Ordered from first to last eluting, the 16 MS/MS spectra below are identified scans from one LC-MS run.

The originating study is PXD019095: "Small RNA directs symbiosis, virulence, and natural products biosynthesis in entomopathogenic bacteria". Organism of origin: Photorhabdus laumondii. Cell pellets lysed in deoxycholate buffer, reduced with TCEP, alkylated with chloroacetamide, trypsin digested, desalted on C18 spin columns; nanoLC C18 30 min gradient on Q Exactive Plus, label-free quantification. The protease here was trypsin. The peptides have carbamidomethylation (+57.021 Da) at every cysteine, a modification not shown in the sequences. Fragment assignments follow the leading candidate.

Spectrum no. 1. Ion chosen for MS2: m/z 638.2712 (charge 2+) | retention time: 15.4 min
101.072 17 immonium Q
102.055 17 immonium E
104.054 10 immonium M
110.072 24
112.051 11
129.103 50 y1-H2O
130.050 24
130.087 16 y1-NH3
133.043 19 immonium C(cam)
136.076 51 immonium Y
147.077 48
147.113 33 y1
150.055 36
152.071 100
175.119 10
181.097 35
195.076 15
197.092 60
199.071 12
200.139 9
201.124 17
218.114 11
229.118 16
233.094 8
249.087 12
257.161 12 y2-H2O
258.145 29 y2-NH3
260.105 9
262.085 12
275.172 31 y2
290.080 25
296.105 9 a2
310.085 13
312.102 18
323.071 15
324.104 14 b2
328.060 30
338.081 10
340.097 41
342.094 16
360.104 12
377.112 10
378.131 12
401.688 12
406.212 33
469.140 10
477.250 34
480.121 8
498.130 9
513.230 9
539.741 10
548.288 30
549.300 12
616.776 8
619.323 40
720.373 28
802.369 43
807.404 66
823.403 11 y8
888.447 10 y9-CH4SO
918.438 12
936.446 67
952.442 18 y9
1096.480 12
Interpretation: YCESTAAAM[Oxidation]QK (probable)
Precursor error: +0.6 ppm

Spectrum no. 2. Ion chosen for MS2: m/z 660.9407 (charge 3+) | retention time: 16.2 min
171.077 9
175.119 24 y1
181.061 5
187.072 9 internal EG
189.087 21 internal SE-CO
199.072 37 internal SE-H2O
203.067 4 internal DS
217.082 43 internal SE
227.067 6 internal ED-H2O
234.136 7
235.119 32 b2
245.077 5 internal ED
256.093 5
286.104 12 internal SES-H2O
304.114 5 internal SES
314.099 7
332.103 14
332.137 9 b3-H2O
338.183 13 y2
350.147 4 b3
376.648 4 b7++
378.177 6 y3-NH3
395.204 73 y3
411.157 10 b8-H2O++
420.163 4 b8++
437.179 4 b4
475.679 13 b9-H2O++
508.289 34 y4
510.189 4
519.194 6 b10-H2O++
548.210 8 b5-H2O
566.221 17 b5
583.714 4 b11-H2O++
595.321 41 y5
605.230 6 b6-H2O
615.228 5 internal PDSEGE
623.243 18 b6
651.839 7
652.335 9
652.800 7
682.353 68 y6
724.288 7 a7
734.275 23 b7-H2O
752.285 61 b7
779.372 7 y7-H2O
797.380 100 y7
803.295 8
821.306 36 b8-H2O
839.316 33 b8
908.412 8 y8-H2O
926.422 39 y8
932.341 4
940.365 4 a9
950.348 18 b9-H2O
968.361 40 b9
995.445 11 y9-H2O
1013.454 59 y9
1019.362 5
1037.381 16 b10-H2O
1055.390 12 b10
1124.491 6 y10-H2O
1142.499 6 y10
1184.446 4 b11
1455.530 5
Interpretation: HPDSEGESESEDSSIGYR (secure)
Precursor error: +1.1 ppm

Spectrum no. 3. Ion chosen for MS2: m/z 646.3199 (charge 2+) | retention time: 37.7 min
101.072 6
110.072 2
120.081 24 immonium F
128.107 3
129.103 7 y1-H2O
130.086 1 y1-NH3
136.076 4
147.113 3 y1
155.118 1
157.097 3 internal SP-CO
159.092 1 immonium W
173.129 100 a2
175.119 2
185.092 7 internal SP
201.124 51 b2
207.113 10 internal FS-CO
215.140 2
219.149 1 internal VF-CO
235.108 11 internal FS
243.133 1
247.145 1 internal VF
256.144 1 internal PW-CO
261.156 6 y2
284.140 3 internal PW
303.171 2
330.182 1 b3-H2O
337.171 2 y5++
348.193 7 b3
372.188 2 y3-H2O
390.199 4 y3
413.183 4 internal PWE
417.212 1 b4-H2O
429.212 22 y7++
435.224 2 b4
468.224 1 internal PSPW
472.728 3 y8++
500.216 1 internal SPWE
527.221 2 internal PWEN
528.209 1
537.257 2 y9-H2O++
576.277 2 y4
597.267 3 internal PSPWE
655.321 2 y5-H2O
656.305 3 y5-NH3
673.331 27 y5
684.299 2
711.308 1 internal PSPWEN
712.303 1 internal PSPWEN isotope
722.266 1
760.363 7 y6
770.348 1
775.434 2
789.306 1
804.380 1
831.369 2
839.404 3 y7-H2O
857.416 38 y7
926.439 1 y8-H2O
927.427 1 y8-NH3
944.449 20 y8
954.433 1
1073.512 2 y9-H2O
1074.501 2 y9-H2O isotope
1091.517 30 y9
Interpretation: TVFSPSPWENK (secure)
Precursor error: +0.6 ppm

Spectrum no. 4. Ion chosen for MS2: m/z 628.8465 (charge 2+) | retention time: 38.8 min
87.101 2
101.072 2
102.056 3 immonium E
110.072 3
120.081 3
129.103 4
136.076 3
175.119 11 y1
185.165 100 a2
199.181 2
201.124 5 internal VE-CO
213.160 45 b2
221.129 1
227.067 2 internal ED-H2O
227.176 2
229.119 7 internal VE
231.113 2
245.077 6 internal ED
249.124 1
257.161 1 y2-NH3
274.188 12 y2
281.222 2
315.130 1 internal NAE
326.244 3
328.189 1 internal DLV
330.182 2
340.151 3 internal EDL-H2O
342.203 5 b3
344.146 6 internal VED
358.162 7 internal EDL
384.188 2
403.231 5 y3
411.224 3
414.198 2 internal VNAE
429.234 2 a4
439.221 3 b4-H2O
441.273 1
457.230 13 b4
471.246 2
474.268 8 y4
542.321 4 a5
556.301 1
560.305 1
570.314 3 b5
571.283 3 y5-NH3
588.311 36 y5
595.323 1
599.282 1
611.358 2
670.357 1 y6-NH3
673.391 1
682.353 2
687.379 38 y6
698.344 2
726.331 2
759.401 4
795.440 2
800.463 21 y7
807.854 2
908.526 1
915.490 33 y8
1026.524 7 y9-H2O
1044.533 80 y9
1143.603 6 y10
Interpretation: LVEDLVNAEVR (secure)
Precursor error: +1.0 ppm

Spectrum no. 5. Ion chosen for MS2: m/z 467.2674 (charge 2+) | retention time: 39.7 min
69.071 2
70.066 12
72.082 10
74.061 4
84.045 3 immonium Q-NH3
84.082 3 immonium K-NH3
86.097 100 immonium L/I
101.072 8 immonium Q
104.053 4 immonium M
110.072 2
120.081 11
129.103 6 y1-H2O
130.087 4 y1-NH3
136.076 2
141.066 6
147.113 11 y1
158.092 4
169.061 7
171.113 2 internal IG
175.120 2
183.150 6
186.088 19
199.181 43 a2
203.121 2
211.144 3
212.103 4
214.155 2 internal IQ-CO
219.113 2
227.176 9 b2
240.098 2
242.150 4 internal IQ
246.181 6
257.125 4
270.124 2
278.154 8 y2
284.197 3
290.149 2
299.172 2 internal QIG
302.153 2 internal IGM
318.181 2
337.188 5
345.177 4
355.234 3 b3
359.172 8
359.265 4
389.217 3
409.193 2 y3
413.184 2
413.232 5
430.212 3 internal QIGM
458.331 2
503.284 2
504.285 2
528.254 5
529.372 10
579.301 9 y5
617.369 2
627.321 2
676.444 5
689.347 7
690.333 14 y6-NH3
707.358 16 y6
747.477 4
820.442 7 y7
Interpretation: IIQIGMMK (secure)
Precursor error: +1.6 ppm
Likely also present: ANAFAVIVK (2+), giving 186.088 [b2], 246.181 [y2], 257.125 [b3], 359.265 [y3], 458.331 [y4], 529.372 [y5], 676.444 [y6], 747.477 [y7]

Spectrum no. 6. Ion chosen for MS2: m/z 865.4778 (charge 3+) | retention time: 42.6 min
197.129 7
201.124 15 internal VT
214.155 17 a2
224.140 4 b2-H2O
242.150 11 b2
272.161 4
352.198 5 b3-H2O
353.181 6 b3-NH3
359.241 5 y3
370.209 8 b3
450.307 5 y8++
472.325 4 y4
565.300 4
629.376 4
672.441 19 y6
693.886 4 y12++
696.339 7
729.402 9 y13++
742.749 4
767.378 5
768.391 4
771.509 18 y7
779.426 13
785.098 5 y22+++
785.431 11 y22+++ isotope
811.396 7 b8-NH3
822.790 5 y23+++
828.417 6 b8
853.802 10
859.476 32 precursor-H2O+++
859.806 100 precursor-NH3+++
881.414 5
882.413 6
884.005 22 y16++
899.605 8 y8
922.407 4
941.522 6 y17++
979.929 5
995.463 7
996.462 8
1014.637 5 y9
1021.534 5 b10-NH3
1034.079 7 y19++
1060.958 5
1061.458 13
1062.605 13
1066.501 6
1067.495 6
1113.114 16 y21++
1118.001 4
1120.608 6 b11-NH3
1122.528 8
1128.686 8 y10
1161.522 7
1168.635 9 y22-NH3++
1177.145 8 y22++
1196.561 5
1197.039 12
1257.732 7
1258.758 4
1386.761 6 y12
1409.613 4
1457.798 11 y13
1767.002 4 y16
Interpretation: QLQTGGKDPLVAEENDKVTVIALR (secure)
Precursor error: +1.6 ppm

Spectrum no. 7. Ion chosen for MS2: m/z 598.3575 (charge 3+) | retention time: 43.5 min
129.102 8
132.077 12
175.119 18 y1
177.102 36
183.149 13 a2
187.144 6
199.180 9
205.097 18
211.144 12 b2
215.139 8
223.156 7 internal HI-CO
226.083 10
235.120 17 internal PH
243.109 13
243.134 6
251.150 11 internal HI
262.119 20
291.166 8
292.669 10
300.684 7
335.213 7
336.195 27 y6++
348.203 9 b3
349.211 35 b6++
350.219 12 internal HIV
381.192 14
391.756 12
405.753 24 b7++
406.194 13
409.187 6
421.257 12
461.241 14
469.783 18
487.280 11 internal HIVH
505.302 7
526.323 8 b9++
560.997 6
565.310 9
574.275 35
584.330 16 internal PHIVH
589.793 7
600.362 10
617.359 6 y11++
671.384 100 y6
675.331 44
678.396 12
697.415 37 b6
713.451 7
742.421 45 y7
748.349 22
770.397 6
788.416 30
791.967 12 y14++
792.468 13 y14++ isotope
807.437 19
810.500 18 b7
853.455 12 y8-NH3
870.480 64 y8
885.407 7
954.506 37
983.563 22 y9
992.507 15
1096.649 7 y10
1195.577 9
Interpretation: IPHIVHLIQAPLNTAR (secure)
Precursor error: +1.9 ppm
Likely also present: GFGFITPADGSK (2+), giving 205.097 [b2], 262.119 [b3], 291.166 [y3], 406.194 [y4], 409.187 [b4], 574.275 [y6], 675.331 [y7], 788.416 [y8], 992.507 [y10]

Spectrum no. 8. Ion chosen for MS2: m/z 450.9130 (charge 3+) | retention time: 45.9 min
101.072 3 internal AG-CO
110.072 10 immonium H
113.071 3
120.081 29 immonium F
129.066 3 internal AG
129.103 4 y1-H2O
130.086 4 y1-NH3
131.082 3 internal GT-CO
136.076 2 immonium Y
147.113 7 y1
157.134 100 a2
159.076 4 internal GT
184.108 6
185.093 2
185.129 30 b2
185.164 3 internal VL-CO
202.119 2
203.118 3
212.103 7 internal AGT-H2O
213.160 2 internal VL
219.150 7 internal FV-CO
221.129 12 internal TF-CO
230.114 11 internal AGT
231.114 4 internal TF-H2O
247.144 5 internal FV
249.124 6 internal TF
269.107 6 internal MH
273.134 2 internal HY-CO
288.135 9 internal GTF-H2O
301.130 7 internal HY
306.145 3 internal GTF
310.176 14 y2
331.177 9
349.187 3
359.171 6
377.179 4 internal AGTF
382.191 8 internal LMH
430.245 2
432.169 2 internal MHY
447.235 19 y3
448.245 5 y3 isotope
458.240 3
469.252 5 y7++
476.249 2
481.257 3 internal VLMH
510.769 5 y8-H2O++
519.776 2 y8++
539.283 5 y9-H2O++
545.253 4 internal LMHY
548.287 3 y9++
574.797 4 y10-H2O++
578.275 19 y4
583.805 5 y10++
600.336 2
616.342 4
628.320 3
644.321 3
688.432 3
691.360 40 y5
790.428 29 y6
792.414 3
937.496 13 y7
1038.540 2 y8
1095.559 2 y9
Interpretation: ALAGTFVLMHYK (secure)
Precursor error: +0.4 ppm

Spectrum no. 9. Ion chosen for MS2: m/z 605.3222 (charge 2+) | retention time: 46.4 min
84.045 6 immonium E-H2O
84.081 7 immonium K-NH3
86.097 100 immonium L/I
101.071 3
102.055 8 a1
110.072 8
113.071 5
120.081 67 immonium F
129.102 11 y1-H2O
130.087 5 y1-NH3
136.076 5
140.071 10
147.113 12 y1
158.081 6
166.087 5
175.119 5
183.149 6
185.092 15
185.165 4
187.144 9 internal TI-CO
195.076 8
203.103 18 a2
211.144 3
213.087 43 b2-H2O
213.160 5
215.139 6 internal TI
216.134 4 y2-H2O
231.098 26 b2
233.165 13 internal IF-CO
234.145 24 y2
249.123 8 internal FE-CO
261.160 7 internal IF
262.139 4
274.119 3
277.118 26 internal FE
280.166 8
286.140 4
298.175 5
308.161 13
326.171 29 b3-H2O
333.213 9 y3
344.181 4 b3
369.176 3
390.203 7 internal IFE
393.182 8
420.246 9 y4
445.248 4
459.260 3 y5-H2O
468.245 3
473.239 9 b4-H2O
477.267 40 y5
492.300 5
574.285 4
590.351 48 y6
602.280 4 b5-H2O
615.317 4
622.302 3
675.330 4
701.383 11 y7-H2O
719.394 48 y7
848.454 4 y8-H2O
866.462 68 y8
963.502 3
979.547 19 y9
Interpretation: ETIFELGSVSK (secure)
Precursor error: +0.8 ppm

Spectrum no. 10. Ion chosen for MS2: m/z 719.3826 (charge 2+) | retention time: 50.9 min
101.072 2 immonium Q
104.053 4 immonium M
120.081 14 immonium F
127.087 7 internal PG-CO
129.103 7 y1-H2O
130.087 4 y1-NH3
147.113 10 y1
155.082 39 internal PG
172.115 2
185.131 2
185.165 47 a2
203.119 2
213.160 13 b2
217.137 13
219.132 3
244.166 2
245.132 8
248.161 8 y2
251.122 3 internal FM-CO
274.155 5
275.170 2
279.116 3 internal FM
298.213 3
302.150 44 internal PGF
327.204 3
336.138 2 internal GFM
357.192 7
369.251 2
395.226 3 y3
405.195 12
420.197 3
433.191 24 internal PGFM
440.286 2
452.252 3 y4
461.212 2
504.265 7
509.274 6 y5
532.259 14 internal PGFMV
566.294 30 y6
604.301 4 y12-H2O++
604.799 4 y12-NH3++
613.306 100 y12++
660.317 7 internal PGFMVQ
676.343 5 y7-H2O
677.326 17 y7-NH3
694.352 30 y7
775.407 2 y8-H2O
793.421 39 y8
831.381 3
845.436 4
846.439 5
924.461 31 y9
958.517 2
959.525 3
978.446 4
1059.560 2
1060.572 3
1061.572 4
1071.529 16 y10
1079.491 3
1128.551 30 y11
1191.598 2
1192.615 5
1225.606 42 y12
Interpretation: VIPGFMVQGGGFTK (secure)
Precursor error: +1.4 ppm

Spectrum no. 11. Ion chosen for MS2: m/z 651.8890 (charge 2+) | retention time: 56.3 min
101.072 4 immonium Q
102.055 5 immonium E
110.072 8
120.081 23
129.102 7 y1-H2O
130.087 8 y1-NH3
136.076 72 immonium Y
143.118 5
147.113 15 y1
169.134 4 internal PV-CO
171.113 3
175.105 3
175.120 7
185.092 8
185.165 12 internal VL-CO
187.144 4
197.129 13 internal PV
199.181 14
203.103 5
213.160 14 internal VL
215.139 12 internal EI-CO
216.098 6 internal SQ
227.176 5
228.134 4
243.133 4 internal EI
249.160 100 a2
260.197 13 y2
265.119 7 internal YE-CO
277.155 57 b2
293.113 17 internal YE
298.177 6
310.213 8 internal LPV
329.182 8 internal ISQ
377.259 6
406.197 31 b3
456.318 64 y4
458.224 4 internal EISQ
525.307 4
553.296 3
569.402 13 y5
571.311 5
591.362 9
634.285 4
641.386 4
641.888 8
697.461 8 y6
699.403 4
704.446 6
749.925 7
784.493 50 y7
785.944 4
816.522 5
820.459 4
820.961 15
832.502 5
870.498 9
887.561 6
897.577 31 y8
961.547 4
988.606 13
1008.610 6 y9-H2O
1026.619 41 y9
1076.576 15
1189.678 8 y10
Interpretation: LYEISQLPVLK (secure)
Precursor error: +3.0 ppm

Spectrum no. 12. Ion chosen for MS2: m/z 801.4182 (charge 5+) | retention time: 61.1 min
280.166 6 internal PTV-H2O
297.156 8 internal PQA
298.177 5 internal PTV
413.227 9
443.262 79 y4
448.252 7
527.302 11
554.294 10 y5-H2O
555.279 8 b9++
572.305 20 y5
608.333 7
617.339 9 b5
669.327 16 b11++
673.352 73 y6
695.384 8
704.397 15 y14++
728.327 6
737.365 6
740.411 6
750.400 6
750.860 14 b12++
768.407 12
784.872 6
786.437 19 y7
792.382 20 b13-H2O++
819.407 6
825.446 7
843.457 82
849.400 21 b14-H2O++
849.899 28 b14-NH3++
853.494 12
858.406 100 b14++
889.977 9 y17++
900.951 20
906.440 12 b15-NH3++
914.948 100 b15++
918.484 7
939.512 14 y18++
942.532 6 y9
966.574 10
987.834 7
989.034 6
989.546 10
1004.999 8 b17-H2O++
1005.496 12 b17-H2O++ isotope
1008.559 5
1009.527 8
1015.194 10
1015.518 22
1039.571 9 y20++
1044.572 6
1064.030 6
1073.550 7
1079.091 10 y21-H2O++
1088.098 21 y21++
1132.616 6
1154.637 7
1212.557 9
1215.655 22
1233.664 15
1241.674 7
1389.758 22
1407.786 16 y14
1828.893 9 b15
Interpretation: LFNNKPEEHLDYTNIPTVVFSHPPIGTVGLTEPQAK (probable)
Precursor error: +0.5 ppm
Likely also present: GMTASGMIVINPPWK (2+), giving 527.302 [y4], 853.494 [y7], 966.574 [y8], 1154.637 [y10], 1241.674 [y11]

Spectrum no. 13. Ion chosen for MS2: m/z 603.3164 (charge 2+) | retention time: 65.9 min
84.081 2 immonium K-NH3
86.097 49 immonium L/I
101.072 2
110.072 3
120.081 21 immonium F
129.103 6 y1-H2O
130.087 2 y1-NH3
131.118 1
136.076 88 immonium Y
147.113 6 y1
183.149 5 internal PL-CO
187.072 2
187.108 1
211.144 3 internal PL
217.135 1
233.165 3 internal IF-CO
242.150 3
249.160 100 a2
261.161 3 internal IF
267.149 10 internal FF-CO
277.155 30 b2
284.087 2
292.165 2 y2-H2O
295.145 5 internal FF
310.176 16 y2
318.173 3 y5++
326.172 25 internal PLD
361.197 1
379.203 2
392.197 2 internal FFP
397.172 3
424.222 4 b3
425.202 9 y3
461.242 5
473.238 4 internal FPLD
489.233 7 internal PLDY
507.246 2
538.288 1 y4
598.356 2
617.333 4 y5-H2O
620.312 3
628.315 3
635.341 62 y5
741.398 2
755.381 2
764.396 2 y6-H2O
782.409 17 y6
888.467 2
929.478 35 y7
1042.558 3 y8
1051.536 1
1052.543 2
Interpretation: YIFFPLDYK (secure)
Precursor error: +1.2 ppm
Likely also present: EGLNVLQYFISTHGAR (3+), giving 187.072 [b2], 628.315 [y6], 741.398 [y7], 888.467 [y8], 1051.536 [y9]

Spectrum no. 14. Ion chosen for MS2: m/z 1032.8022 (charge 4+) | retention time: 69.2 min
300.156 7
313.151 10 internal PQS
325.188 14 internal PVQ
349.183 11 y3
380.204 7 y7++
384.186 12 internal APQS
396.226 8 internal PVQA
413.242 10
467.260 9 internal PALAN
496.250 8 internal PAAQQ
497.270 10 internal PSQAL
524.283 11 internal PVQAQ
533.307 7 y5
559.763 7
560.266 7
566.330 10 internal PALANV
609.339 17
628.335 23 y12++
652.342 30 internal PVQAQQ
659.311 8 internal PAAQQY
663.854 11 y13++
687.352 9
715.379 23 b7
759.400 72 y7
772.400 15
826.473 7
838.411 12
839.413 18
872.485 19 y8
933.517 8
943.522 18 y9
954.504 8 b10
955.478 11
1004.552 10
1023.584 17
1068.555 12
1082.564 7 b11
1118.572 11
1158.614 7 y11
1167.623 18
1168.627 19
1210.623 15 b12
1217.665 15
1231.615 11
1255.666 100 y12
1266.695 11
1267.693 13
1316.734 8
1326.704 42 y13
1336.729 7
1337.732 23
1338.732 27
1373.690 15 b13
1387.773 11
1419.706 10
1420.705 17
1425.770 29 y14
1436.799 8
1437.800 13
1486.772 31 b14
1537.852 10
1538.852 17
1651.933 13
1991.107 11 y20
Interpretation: ALAPQSFPAAQQYIPVQAQQPALANVVAPSQALPEAISSR (probable)
Precursor error: -0.2 ppm
Likely also present: ELGILTVAVVTKPFNFEGK (2+), giving 300.156 [b3], 413.242 [b4], 838.411 [y7], 1336.729 [y12]

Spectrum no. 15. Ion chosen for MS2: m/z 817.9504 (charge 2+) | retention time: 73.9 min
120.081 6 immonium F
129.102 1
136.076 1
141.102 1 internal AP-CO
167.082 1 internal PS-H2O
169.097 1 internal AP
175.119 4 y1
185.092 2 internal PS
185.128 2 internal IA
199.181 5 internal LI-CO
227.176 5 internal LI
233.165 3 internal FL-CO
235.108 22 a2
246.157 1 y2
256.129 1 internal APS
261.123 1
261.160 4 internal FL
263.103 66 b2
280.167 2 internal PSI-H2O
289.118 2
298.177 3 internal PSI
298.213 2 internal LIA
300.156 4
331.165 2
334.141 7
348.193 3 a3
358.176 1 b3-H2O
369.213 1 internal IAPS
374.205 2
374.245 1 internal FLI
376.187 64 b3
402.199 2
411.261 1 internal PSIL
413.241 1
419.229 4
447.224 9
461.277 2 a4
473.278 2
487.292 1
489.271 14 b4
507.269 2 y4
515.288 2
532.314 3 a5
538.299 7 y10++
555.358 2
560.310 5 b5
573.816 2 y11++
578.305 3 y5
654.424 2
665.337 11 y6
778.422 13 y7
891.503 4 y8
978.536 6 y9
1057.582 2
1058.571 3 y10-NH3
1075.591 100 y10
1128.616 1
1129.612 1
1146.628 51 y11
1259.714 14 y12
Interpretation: DFLIAPSILSANFAR (secure)
Precursor error: +2.1 ppm

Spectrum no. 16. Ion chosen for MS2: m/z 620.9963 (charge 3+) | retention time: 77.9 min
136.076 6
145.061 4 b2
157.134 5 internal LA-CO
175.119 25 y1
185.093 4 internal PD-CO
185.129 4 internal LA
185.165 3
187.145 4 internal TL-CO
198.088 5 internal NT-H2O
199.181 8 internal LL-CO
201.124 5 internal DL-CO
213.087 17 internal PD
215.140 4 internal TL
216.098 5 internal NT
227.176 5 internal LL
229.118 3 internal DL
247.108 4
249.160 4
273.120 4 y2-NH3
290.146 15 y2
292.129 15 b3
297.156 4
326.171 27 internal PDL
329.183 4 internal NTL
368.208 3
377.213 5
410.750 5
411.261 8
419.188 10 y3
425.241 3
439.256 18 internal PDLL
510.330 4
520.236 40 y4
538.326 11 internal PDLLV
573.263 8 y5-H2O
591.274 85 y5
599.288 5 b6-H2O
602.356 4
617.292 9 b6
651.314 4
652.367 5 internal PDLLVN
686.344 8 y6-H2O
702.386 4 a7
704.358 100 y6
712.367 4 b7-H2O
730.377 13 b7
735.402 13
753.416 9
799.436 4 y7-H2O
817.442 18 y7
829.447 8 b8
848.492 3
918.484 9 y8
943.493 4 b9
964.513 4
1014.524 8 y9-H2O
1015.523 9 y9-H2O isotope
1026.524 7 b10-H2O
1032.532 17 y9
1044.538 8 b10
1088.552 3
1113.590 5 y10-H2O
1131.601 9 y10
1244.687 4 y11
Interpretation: SGFPDLLVNTLLATEDR (secure)
Precursor error: +2.2 ppm